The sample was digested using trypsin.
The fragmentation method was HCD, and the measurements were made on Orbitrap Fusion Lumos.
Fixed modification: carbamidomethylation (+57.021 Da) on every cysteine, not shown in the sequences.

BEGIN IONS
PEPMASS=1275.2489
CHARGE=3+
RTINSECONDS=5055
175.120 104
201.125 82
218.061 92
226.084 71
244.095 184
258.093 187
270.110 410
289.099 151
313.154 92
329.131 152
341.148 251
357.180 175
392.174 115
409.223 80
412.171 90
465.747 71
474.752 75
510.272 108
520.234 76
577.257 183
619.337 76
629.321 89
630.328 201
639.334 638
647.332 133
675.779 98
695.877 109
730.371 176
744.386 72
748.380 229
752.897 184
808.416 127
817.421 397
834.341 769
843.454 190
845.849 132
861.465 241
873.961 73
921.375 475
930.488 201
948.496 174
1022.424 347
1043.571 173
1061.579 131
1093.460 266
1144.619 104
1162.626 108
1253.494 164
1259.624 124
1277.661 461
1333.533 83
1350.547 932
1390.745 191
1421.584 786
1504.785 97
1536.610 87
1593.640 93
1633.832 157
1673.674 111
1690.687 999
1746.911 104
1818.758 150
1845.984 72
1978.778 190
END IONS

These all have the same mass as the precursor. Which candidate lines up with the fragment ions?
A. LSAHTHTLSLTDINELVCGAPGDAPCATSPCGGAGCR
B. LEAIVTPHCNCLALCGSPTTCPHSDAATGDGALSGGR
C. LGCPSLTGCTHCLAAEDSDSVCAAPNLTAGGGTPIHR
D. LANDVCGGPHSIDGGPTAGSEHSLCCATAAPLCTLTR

A fits best.

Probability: 0.99
Fragment matches:
ion	m/z
y(1)	175.120
b(2)	201.125
internal-CG	218.061
internal-NE-H2O	226.084
internal-NE	244.095
internal-PC	258.093
internal-PGD	270.110
internal-CGA	289.099
internal-APC	329.131
internal-APGD	341.148
internal-INE	357.180
y(3)	392.174
b(4)	409.223
b(9)-H2O^2	465.747
b(9)^2	474.752
b(5)	510.272
y(5)	520.234
y(6)	577.257
a(6)	619.337
b(6)-H2O	629.321
b(12)-H2O^2	630.328
b(12)^2	639.334
b(6)	647.332
y(13)^2	675.779
b(13)^2	695.877
b(7)-H2O	730.371
b(14)-NH3^2	744.386
b(7)	748.380
b(14)^2	752.897
b(15)-H2O^2	808.416
b(15)^2	817.421
y(8)	834.341
b(8)-H2O	843.454
y(17)^2	845.849
b(8)	861.465
b(16)^2	873.961
y(9)	921.375
b(9)-H2O	930.488
b(9)	948.496
y(10)	1022.424
b(10)-H2O	1043.571
b(10)	1061.579
y(11)	1093.460
b(11)-H2O	1144.619
b(11)	1162.626
y(12)	1253.494
b(12)	1277.661
y(13)	1350.547
b(13)	1390.745
y(14)	1421.584
b(14)	1504.785
y(15)	1536.610
y(16)	1593.640
b(15)	1633.832
y(17)-NH3	1673.674
y(17)	1690.687
b(16)	1746.911
y(19)	1818.758
b(17)	1845.984
y(20)	1978.778